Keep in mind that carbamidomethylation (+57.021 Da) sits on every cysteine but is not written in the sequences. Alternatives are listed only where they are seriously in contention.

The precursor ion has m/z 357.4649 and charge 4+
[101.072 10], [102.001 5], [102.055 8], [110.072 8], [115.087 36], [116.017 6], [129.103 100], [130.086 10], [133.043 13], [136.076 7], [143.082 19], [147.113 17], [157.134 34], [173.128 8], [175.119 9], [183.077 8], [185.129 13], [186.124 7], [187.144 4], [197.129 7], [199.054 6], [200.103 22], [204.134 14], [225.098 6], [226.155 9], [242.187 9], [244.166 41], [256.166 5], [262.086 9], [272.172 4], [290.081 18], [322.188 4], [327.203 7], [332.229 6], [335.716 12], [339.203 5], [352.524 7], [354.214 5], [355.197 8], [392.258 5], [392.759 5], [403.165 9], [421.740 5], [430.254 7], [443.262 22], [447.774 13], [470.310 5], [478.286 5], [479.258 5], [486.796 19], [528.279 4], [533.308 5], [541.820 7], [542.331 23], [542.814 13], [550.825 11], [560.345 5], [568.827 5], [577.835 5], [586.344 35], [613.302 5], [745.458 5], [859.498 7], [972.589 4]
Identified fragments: {"y1": 147.113, "y2": 204.134, "y3": 332.229, "y5": 560.345, "y7": 745.458, "y8": 859.498, "y8++": 430.254, "y9": 972.589, "y9++": 486.796, "y10++": 550.825, "y11++": 586.344, "b2": 143.082, "b3": 256.166, "b4": 327.203, "y1-H2O": 129.103, "y1-NH3": 130.086, "y2-H2O": 186.124, "y5-H2O": 542.331, "y6-H2O++": 335.716, "y8-NH3++": 421.740, "y9-NH3++": 478.286, "y10-H2O++": 541.820, "y11-NH3++": 577.835, "a2": 115.087, "imm(Q)": 101.072, "imm(E)": 102.055}
Call: AAIAQLNGKEVKGK (confident)
Modifications: none
Molecular formula: C62H111N19O19
Calculated monoisotopic mass: 1425.8304 Da
Intensity explained: 51%
Backbone bonds with an ion: 10 of 13
Protein: RNA-binding protein 14 (RBM14, Q96PK6)
Protein positions: 127-140
Taxon: Homo sapiens
Measured neutral mass: 1425.830 Da
Stretches of unproven order: G8-K9, E10-V11

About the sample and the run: Source species: Homo sapiens. Sample details: strain: K562; material: nuclear fraction; extract: total protein; method: nanoLC-MS/MS Q Exactive Plus, data-dependent. Peptides were produced with trypsin as the protease. Fragmentation mode: HCD.